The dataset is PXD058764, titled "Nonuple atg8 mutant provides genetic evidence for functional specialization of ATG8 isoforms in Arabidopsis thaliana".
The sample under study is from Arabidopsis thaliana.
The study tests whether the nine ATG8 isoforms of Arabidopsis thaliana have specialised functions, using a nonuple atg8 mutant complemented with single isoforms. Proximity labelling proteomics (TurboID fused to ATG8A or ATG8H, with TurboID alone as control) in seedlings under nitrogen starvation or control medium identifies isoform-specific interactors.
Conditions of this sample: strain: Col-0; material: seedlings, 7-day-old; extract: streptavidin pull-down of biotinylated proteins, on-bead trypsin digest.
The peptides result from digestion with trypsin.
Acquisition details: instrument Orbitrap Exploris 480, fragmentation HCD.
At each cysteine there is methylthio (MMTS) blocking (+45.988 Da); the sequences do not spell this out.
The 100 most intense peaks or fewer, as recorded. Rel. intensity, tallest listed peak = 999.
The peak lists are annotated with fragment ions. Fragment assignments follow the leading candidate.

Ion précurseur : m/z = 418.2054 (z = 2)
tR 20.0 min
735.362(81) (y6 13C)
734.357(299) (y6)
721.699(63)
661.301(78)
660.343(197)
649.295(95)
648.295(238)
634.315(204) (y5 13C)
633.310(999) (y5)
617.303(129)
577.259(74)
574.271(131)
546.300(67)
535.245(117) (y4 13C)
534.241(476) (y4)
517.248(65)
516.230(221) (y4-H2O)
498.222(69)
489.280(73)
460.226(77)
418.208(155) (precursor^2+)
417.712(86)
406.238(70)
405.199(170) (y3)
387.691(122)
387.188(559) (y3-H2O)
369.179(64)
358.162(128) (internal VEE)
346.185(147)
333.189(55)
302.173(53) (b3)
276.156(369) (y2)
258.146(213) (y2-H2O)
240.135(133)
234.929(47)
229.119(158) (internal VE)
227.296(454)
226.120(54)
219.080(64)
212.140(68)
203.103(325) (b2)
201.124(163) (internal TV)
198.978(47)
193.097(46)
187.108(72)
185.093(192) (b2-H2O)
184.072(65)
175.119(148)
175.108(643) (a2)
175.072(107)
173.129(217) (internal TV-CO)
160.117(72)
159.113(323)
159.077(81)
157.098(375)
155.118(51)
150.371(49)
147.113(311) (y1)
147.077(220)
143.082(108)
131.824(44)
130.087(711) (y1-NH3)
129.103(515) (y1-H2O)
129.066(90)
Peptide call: TTVEEEK
Est. probability: 0.99
Other possibilities: n/a
Monoisotopic mass: 834.3971 Da; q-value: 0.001; Protein: Dehydrin ERD14 (ERD14, P42763); Position in protein: 175-181; Stretches of unproven order: none